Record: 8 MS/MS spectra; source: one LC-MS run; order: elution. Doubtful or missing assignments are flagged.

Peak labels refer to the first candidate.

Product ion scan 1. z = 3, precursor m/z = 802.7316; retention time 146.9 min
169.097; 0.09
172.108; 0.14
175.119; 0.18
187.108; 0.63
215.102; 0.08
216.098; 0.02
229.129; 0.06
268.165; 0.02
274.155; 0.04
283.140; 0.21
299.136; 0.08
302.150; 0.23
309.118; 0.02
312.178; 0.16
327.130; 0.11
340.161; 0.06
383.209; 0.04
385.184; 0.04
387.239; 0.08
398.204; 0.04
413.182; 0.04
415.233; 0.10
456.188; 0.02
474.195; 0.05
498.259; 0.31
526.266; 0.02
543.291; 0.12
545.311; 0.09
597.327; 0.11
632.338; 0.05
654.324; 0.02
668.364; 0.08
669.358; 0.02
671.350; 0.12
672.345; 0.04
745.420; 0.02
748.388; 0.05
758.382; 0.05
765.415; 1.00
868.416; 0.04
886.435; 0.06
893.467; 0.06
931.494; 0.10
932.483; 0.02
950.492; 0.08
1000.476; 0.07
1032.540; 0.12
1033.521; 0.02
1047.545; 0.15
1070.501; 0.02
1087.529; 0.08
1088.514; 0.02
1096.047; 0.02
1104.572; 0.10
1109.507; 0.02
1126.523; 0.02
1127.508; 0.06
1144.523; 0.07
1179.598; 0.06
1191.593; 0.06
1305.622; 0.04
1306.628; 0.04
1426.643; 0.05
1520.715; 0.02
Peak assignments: 175.12 (y(1)), 312.18 (y(2)), 498.26 (y(3)), 597.33 (y(4)), 668.36 (y(5)), 765.42 (y(6)), 383.21 (y(6)++), 893.47 (y(7)), 950.49 (y(8)), 1047.55 (y(9)), 1104.57 (y(10)), 1191.59 (y(11)), 1305.62 (y(12)), 1520.72 (y(14)), 1096.05 (y(20)++), 215.10 (b(2)), 748.39 (y(6)-NH3), 1087.53 (y(10)-NH3), 868.42 (b(8)-NH3), 187.11 (a(2)), 169.10 (int. PA), 216.10 (int. QS), 268.17 (int. PAV), 283.14 (int. PGQ), 299.14 (int. SGPG), 302.15 (int. PGF), 340.16 (int. GPGQ), 415.23 (int. PGFL), 543.29 (int. PGFLQ), 671.35 (int. PGFLQQ), 1306.63 (y(12) isotope)
What it could be:
1. DVPGFLQQSQNSGPGQPAVWHR picked at isotope +1 - 90%
Monoisotopic mass: 2404.1672 Da | Species: Homo sapiens | Order taken from the database: D1-V2, P3-Q8, S9-Q10

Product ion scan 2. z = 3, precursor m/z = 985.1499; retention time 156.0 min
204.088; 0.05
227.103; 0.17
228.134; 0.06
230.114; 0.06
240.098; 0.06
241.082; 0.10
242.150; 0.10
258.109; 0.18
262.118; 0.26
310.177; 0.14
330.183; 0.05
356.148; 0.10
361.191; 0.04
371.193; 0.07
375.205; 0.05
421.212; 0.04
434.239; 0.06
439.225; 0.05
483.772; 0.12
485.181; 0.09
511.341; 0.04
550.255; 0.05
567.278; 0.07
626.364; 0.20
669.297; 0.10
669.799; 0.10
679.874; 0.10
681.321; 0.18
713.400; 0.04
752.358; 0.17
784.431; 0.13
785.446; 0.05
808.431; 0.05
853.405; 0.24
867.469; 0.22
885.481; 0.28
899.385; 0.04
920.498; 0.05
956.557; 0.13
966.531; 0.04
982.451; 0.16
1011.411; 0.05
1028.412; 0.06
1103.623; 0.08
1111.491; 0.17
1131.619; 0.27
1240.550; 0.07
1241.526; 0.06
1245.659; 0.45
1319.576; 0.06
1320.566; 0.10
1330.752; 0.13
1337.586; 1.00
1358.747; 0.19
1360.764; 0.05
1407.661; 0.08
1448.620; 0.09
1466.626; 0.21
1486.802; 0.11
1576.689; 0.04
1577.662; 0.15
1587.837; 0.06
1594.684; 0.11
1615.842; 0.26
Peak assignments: 310.18 (y(2)), 567.28 (y(4)), 681.32 (y(5)), 752.36 (y(6)), 853.41 (y(7)), 982.45 (y(8)), 1111.49 (y(9)), 1337.59 (y(11)), 669.30 (y(11)++), 1466.63 (y(12)), 1594.68 (y(13)), 511.34 (b(5)), 626.36 (b(6)), 713.40 (b(7)), 784.43 (b(8)), 885.48 (b(9)), 1131.62 (b(11)), 1245.66 (b(12)), 1358.75 (b(13)), 679.87 (b(13)++), 1486.80 (b(14)), 1615.84 (b(15)), 808.43 (b(15)++), 421.21 (y(3)-H2O), 550.26 (y(4)-NH3), 1319.58 (y(11)-H2O), 1320.57 (y(11)-NH3), 1448.62 (y(12)-H2O), 1576.69 (y(13)-H2O), 1577.66 (y(13)-NH3), 867.47 (b(9)-H2O), 434.24 (b(9)-H2O++), 966.53 (b(10)-H2O), 483.77 (b(10)-H2O++), 1103.62 (a(11)), 1330.75 (a(13)), 227.10 (int. EP), 228.13 (int. NI), 230.11 (int. QE-CO), 240.10 (int. QE-H2O), 242.15 (int. IQ), 258.11 (int. QE), 262.12 (int. FN), 356.15 (int. EPE), 371.19 (int. IQE), 375.21 (int. FNI), 669.80 (y(11)++ isotope)
What it could be:
1. RLLGADSATVFNIQEPEEETANQEYK picked at isotope +1 - 90%
Monoisotopic mass: 2951.4149 Da | Species: Homo sapiens | Order taken from the database: R1-A5, V10-F11, P16-E17, Q23-E24, Y25-K26

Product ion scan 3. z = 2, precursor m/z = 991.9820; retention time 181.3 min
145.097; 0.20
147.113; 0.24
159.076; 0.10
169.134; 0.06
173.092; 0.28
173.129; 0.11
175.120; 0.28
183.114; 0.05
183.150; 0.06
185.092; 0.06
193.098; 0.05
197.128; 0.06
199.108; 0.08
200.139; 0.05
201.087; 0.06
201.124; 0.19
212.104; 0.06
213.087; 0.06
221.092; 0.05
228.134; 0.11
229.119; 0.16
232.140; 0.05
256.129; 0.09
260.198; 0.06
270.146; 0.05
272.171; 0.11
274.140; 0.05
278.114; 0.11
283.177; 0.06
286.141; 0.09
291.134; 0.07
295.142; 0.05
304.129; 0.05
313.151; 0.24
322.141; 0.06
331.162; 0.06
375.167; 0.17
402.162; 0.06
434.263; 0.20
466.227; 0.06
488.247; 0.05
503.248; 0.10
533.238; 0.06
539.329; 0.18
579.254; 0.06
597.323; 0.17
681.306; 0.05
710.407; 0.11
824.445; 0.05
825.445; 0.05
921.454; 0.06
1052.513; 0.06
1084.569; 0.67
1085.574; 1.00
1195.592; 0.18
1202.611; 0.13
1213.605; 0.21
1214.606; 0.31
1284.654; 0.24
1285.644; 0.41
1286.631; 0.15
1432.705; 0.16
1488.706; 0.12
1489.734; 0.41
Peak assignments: 147.11 (y(1)), 260.20 (y(2)), 434.26 (y(4)), 597.32 (y(5)), 710.41 (y(6)), 825.45 (y(7)), 1214.61 (y(10)), 1285.64 (y(11)), 1432.71 (y(12)), 1489.73 (y(13)), 173.09 (b(2)), 274.14 (b(3)), 331.16 (b(4)), 256.13 (b(3)-H2O), 313.15 (b(4)-H2O), 533.24 (b(6)-H2O), 145.10 (a(2)), 278.11 (int. GYG), 304.13 (int. TGY-H2O), 322.14 (int. TGY)
What it could be:
1. TATGYGFAEPYN(deam)LYSSLK - 60%
2. TATGYGFAEPYNLYSSLK picked at isotope +1 - 25%
A deamidated peptide is hard to tell from a heavier isotope of the unmodified one.
Species: Homo sapiens

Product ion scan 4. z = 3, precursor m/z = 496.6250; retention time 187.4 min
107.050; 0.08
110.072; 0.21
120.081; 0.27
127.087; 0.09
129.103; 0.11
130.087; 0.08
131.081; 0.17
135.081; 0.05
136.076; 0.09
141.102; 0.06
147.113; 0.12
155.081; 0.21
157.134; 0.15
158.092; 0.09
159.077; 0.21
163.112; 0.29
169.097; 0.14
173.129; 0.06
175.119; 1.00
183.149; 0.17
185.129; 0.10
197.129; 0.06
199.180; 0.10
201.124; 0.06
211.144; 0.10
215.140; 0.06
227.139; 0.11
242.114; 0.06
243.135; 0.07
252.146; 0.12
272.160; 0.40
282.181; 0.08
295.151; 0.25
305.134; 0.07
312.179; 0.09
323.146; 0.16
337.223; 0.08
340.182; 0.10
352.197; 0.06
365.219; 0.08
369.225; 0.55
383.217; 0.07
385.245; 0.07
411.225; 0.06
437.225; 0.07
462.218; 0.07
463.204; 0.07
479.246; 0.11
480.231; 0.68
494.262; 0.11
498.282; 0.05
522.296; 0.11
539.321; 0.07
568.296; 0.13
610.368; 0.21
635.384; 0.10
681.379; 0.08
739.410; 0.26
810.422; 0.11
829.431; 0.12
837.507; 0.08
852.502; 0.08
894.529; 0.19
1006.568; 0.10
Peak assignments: 175.12 (y(1)), 369.23 (y(3)), 610.37 (y(5)), 739.41 (y(6)), 852.50 (y(7)), 1006.57 (y(9)), 159.08 (b(2)), 272.16 (b(3)), 385.25 (b(4)), 539.32 (b(6)), 158.09 (y(1)-NH3), 352.20 (y(3)-NH3), 131.08 (a(2)), 365.22 (int. LPGP), 494.26 (int. PGPLE)
What it could be:
1. SALLPGPLELQPPR - 99%
Monoisotopic mass: 1486.8508 Da | Error: +1.6 ppm | Species: Homo sapiens | Order taken from the database: S1-A2, L10-Q11

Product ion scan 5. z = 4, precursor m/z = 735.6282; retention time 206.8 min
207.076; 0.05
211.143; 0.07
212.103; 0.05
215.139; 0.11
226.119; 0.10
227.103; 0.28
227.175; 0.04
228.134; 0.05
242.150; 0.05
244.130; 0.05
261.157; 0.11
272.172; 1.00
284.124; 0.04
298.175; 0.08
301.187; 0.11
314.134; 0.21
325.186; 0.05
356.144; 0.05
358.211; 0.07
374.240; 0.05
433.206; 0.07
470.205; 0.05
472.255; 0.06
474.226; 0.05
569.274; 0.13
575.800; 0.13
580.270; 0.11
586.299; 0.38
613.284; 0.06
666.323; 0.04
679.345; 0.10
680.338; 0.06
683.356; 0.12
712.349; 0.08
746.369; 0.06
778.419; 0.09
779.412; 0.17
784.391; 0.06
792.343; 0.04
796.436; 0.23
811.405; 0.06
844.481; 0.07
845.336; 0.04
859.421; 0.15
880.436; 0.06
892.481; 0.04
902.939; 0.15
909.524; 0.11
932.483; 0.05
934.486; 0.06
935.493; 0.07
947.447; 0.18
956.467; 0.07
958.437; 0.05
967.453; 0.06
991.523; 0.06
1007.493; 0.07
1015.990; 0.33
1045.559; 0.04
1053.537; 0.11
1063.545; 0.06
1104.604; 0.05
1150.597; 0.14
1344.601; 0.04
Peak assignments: 261.16 (y(2)), 374.24 (y(3)), 991.52 (y(8)), 1104.60 (y(9)), 746.37 (y(12)++), 859.42 (y(14)++), 902.94 (y(15)++), 967.45 (y(16)++), 1015.99 (y(17)++), 679.35 (y(23)++++), 226.12 (b(3)), 472.26 (b(5)), 586.30 (b(6)), 683.36 (b(7)), 796.44 (b(8)), 909.52 (b(9)), 244.13 (y(2)-NH3), 569.27 (b(6)-NH3), 666.32 (b(7)-NH3), 778.42 (b(8)-H2O), 779.41 (b(8)-NH3), 892.48 (b(9)-NH3), 314.13 (int. PES), 325.19 (int. NPL), 356.14 (int. PEE)
What it could be:
1. GPAFVNPLIPESPEEEELFRQGELNK - 99%
Monoisotopic mass: 2938.4713 Da | Error: +4.2 ppm | Species: Homo sapiens | Order taken from the database: G1-A3, F4-V5, P13-E14, F19-E23, N25-K26

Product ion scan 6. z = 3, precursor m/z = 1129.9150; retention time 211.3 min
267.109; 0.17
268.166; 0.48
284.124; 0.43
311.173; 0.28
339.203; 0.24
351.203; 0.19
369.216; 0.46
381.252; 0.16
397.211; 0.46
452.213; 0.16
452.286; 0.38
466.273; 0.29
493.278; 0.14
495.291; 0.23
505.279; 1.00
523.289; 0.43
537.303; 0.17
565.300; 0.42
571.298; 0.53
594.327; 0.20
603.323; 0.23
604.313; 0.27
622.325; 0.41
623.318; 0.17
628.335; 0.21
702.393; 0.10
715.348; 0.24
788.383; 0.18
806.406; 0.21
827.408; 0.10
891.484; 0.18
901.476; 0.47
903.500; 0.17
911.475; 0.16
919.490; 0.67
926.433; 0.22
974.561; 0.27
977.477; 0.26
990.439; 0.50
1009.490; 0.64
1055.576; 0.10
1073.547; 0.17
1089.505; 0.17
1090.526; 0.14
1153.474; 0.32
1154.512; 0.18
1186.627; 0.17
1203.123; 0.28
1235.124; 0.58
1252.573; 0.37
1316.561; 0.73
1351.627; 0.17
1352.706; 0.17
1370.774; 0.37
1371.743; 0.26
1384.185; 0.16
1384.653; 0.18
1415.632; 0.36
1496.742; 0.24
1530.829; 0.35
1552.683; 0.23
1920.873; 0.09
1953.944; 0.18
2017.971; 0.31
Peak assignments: 571.30 (y(7)), 715.35 (y(9)), 990.44 (y(12)), 1316.56 (y(14)), 1415.63 (y(15)), 1552.68 (y(16)), 1920.87 (y(20)), 2017.97 (y(21)), 1009.49 (y(21)++), 1235.12 (y(26)++), 268.17 (b(3)), 397.21 (b(4)), 565.30 (b(6)), 622.33 (b(7)), 806.41 (b(9)), 919.49 (b(10)), 1073.55 (b(12)), 1186.63 (b(13)), 1370.77 (b(15)), 1089.51 (y(13)-CH4SO), 1252.57 (y(14)-CH4SO), 1203.12 (y(26)-CH4SO++), 604.31 (b(7)-H2O), 788.38 (b(9)-H2O), 901.48 (b(10)-H2O), 369.22 (a(4)), 537.30 (a(6)), 594.33 (a(7)), 284.12 (int. GPE), 381.25 (int. IPGL), 452.21 (int. PEPAG), 452.29 (int. PGLLA), 523.29 (int. PAGPSI), 603.32 (int. PPSALH)
What it could be:
1. LGPEPAGPSIPGLLAPPSALHVYYGAM(ox)GSPGAGGGR - 90%
Monoisotopic mass: 3386.7081 Da | Error: +4.4 ppm | Species: Homo sapiens | Order taken from the database: L1-P3, P5-A6, P8-S9, P11-G12, L14-A15, P17-L20, G25-M27, G28-S29, P30-R36

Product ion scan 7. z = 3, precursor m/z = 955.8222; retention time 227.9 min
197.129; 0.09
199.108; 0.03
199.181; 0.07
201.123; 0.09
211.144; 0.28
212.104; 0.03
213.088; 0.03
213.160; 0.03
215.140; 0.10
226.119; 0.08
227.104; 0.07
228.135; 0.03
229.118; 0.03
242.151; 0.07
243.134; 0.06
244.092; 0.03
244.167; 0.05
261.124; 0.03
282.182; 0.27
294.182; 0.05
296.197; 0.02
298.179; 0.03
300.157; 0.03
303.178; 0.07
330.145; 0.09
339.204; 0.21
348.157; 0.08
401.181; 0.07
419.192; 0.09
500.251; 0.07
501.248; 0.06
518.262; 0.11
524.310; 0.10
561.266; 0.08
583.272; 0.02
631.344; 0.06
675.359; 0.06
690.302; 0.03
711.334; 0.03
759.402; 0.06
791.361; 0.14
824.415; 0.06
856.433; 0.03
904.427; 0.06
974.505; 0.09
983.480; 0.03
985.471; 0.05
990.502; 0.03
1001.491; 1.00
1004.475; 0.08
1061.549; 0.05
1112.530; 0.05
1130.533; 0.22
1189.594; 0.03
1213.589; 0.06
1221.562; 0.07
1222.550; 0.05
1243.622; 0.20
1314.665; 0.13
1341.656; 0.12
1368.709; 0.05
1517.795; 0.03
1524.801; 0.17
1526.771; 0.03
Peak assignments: 303.18 (y(2)), 561.27 (y(4)), 690.30 (y(5)), 791.36 (y(6)), 904.43 (y(7)), 1001.49 (y(8)), 501.25 (y(8)++), 1130.53 (y(9)), 1243.62 (y(10)), 1314.67 (y(11)), 1524.80 (y(13)), 1368.71 (y(24)++), 348.16 (b(3)), 419.19 (b(4)), 518.26 (b(5)), 631.34 (b(6)), 759.40 (b(7)), 1213.59 (b(11)), 1341.66 (b(12)), 983.48 (y(8)-H2O), 1112.53 (y(9)-H2O), 330.15 (b(3)-H2O), 401.18 (b(4)-H2O), 500.25 (b(5)-H2O), 856.43 (b(8)-H2O), 985.47 (b(9)-H2O), 197.13 (int. LT-H2O), 199.11 (int. EP-CO), 211.14 (int. PL), 213.16 (int. VL), 215.14 (int. LT), 226.12 (int. QP), 227.10 (int. EP), 242.15 (int. LQ), 243.13 (int. LE), 244.09 (int. QD), 282.18 (int. PLA), 339.20 (int. PLQ), 524.31 (int. PLALE)
What it could be:
1. EFAAVLQDEPLQPLALEPLTEEEQR - 99%
Monoisotopic mass: 2864.4444 Da | Error: +0.1 ppm | Species: Homo sapiens | Order taken from the database: F2-A3, D8-L11, P13-L14, Q24-R25

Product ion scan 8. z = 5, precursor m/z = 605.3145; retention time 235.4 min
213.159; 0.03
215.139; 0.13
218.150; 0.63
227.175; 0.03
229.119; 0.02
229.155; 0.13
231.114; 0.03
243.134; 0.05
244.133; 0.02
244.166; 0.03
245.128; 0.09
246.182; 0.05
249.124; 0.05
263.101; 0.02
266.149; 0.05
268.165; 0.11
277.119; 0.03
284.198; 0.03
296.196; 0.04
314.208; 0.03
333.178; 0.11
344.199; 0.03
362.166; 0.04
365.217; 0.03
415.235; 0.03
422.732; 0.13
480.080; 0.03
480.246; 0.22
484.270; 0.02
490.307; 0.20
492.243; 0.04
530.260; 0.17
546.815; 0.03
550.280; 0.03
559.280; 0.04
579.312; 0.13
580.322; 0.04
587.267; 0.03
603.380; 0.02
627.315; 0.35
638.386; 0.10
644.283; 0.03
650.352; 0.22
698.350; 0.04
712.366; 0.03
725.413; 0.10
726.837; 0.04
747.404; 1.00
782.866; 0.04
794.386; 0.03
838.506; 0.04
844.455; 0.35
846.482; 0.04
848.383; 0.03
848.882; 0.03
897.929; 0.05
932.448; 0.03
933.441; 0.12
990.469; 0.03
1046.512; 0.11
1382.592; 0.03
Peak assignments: 218.15 (y(2)), 333.18 (y(3)), 480.25 (y(4)), 579.31 (y(5)), 650.35 (y(6)), 747.40 (y(7)), 844.46 (y(8)), 422.73 (y(8)++), 644.28 (b(6)), 782.87 (b(14)++), 848.38 (b(15)++), 897.93 (b(16)++), 933.44 (b(17)++), 213.16 (int. LV), 229.12 (int. DL), 231.11 (int. MV), 249.12 (int. FE-CO), 263.10 (int. FD), 266.15 (int. PPA), 268.17 (int. PAV), 277.12 (int. FE), 284.20 (int. VAL), 296.20 (int. LVT-H2O), 314.21 (int. LVT), 344.20 (int. LMV), 365.22 (int. PPAV), 415.24 (int. LMVA), 530.26 (int. PAVFD), 627.32 (int. PPAVFD), 848.88 (b(15)++ isotope)
What it could be:
1. DDLKGDLSGHFEHLMVALVTPPAVFDAK - 90%
Monoisotopic mass: 3021.5270 Da | Error: +3.0 ppm | Species: Homo sapiens | Order taken from the database: D1-D6, L7-L14, L18-T20, A27-K28

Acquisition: The biological material was derived from Homo sapiens. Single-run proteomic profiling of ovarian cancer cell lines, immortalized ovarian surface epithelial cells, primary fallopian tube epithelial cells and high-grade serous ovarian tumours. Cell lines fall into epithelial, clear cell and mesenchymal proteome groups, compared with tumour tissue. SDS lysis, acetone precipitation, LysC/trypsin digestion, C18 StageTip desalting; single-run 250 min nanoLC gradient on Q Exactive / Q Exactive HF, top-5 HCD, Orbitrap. Sample details: material: cell line; strain: COV318. The protease used was trypsin. Fragmentation = HCD.